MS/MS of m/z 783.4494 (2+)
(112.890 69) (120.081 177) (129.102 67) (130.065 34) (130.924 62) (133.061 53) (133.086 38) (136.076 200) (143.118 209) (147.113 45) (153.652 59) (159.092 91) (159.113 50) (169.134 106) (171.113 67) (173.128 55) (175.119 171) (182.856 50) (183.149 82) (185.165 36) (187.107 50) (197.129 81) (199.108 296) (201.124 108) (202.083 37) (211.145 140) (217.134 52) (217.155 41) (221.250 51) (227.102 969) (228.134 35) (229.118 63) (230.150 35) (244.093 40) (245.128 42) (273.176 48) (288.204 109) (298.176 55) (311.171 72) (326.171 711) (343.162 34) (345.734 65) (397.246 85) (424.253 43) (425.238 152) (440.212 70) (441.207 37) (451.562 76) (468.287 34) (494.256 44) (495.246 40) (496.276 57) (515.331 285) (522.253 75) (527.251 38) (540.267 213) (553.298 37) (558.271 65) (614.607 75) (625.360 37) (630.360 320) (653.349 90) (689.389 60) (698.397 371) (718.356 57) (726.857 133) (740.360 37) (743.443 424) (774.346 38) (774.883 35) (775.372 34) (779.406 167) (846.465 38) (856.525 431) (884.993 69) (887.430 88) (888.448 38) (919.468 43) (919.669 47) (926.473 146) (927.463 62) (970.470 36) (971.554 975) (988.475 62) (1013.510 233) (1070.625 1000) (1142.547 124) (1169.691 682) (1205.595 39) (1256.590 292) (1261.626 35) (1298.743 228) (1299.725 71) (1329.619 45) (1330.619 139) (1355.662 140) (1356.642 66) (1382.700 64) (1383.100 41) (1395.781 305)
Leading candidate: AVPEVVDLIDNLLR
How sure: very strong
Modified residues: none; Molecular formula: C70H120N18O22; Calculated mass: 1564.8825 Da; Precursor error: +1.1 ppm; Share of listed intensity explained: 63%; Source protein: Casein kinase II subunit alpha' (CKA2, P19454); Organism: Saccharomyces cerevisiae
Matched peaks:
* 175.12 = y1
* 288.20 = y2
* 515.33 = y4
* 630.36 = y5
* 743.44 = y6
* 856.53 = y7
* 971.55 = y8
* 1070.63 = y9
* 1169.69 = y10
* 1298.74 = y11
* 1395.78 = y12
* 698.40 = y12(2+)
* 171.11 = b2
* 496.28 = b5
* 689.39 = y12-H2O(2+)
* 143.12 = a2
* 169.13 = int(VP-CO)
* 197.13 = int(VP)
* 199.11 = int(PE-CO)
* 201.12 = int(EV-CO)
* 227.10 = int(PE)
* 228.13 = int(NL)
* 229.12 = int(EV)
* 326.17 = int(VPE)
* 343.16 = int(IDN)
* 425.24 = int(VPEV)
* 540.27 = int(PEVVD)
* 653.35 = int(PEVVDL)

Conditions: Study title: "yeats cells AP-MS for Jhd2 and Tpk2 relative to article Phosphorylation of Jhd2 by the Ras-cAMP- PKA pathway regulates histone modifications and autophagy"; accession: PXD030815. Organism(s): Saccharomyces cerevisiae. Yeast grown in YPD to OD600 1.0; bead-beater lysis; anti-FLAG or IgG bead pull-down of tagged bait; on-bead reduction, alkylation, trypsin digestion; C18 desalting; nanoLC (PepMap C18, 70 min gradient) on Q Exactive HF, DDA; Proteome Discoverer search with phosphosites. Recorded for this sample: material: affinity-purified protein complexes from cell lysate; medium: YPD rich medium; time: grown to OD600 1.0; extract: anti-FLAG or IgG bead affinity purification, on-bead trypsin digest. The enzyme used for digestion was trypsin. Note that the data were acquired on Q Exactive HF with HCD fragmentation.